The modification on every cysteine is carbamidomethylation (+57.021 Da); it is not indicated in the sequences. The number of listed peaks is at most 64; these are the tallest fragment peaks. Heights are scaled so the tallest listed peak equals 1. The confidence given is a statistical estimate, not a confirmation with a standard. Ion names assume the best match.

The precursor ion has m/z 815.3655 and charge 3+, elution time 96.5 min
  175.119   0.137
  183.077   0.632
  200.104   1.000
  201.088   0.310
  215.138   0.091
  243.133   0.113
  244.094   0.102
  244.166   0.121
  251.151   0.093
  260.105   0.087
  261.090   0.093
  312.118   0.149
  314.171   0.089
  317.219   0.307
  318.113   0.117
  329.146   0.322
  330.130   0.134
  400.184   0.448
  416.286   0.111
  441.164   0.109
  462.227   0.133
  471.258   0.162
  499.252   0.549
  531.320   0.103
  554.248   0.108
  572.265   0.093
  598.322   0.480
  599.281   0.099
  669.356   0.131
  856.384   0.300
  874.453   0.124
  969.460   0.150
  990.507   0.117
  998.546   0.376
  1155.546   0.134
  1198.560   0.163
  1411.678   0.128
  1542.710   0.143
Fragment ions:
200.104,b2
183.077,b2-17
400.184,b4
329.146,b3
201.088,y2-18
856.384,y7
969.460,y8
312.118,b3-17
1542.710,y12
330.130,internal EAE
1155.546,y9
462.227,y4
1411.678,y11
243.133,internal EI
599.281,y5
261.090,internal EM
215.138,internal EI-28
314.171,internal AEI
260.105,internal MQ
Shortlist:
1. AQEAEIEMMQQWLEQHDKAE 0.99
Mods: none; Chemical formula: C103H158N28O37S2; Monoisotopic mass: 2443.0784 Da; Explained intensity: 57%; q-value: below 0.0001; Protein: DUF305 domain-containing protein (Pden_0926, A1B0J3); Organism: Paracoccus denitrificans; Precursor neutral mass: 2443.075 Da; Order taken from the database: A1-Q2, E5-M8, E14-Q15, D17-E20

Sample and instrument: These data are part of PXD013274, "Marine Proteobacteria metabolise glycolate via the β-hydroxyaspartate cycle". Sample origin: Paracoccus denitrificans PD1222. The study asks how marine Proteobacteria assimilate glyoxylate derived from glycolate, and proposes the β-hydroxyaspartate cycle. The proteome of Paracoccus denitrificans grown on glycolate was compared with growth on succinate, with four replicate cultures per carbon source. The sample: strain: PD1222; material: cells; time: mid-exponential phase; extract: SDS lysate, tryptic peptides (SP3). Enzyme: trypsin. Data were collected on Q Exactive.